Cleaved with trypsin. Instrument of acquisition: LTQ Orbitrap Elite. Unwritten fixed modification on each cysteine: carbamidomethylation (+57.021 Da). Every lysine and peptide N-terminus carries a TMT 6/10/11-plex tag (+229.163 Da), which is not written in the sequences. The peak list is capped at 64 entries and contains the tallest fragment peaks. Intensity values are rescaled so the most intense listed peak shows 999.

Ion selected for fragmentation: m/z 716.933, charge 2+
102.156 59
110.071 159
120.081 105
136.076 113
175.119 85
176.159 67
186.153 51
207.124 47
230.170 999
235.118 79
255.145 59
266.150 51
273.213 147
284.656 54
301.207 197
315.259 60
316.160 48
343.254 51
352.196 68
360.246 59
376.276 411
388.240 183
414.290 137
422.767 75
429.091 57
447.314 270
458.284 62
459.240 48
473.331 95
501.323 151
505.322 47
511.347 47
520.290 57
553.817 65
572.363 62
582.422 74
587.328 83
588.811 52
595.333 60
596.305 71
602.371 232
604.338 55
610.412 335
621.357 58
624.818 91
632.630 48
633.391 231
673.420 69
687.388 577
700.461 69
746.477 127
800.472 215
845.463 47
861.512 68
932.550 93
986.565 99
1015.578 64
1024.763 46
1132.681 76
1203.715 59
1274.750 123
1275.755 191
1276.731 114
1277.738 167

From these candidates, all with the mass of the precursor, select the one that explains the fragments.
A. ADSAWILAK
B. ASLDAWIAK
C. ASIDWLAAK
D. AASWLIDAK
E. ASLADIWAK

E fits best. Matched b and y ions by option: 4 for A, 9 for B, 7 for C, 4 for D and 12 for E.

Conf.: 99%
Explained peaks: 230.170 -> intact tag; 273.213 -> a1; 301.207 -> b1; 360.246 -> a2; 376.276 -> y1; 388.240 -> b2; 447.314 -> y2; 473.331 -> a3; 501.323 -> b3; 572.363 -> b4; 633.391 -> y3; 687.388 -> b5; 746.477 -> y4; 800.472 -> b6; 861.512 -> y5; 932.550 -> y6